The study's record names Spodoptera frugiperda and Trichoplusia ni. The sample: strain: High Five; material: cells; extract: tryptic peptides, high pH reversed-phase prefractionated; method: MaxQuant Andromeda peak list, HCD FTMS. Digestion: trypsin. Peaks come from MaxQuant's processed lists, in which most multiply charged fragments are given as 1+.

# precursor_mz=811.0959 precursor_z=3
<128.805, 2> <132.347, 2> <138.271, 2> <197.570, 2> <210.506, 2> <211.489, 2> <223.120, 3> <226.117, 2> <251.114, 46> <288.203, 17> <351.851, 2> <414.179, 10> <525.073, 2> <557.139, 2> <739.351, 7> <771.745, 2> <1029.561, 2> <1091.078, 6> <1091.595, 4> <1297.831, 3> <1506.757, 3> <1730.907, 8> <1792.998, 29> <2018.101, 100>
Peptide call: [+42.0106]-AHYPQPGSLEAALPLTSRPDLR
Estimated probability: 0.60
Measured neutral mass: 2430.266 Da
Matched peaks: a2 at 223.12, internal PQ at 226.12, b2 at 251.11, y2 at 288.20, b3 at 414.18, y20++ at 1091.08, y17 at 1793.00, y19 at 2018.10